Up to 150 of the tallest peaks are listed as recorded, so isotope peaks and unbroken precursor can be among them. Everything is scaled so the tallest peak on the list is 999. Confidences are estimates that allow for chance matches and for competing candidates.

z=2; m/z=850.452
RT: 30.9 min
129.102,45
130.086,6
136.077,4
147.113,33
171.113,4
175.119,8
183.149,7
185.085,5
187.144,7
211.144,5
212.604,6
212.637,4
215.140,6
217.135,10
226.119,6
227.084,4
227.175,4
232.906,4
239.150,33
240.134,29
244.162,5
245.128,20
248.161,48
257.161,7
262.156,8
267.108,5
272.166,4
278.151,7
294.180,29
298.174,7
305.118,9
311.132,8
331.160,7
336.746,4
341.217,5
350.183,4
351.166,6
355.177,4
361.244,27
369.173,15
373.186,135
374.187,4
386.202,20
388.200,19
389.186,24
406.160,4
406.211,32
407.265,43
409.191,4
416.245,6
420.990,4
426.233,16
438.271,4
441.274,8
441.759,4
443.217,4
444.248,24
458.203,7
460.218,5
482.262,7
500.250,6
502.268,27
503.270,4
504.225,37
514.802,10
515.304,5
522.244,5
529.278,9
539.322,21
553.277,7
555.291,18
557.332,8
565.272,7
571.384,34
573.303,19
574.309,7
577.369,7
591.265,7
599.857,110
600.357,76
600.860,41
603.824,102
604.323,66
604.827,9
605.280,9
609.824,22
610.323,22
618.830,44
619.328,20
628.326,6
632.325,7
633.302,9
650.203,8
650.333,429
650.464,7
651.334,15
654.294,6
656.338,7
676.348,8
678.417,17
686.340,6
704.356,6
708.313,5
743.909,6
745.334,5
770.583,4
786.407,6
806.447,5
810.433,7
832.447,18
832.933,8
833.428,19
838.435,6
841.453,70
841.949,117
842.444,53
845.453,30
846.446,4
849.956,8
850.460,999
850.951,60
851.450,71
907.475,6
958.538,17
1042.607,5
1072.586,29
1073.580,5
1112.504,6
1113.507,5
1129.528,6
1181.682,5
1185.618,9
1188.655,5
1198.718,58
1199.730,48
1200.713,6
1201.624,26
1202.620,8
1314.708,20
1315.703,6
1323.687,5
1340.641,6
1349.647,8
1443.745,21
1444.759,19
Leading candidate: QKELENIC[+57.0215]NPIITK
Confidence: 90%
Competing matches: none in contention
Modified residues: carbamidomethylation on C8 | Monoisotopic mass: 1698.8975 Da | Explained intensity: 45% | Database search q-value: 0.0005 | Organism: Psylliodes chrysocephalus | Neutral mass: 1698.889 Da | Residues the ladder does not order: Q1-K2, C8-N9, P10-I11
Fragment matches:
| m/z | ion |
|---|---|
| 147.11 | y1 |
| 248.16 | y2 |
| 361.24 | y3 |
| 571.38 | y5 |
| 845.45 | y7 |
| 958.54 | y8 |
| 1072.59 | y9 |
| 1201.62 | y10 |
| 1314.71 | y11 |
| 1443.75 | y12 |
| 257.16 | b2 |
| 386.20 | b3 |
| 628.33 | b5 |
| 1129.53 | b9 |
| 565.27 | b9++ |
| 129.10 | y1-H2O |
| 130.09 | y1-NH3 |
| 239.15 | b2-H2O |
| 240.13 | b2-NH3 |
| 369.17 | b3-NH3 |
| 482.26 | b4-NH3 |
| 838.44 | b7-NH3 |
| 1112.50 | b9-NH3 |
| 605.28 | b10-NH3++ |
| 841.45 | parent-H2O++ |
| 841.95 | parent-NH3++ |
| 850.46 | parent++ |
| 438.27 | int NPII |
| 842.44 | parent-NH3++ iso1 |
| 1073.58 | y9 iso1 |
| 1113.51 | b9-NH3 iso1 |
| 1202.62 | y10 iso1 |
| 1315.70 | y11 iso1 |
| 1444.76 | y12 iso1 |

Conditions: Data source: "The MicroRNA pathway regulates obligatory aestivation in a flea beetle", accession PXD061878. In terms of species, the sample is from Psylliodes chrysocephalus. Sample details: material: whole body, adult females (pool of 4). Protease used: trypsin. MS instrument: Q Exactive | fragmentation: HCD.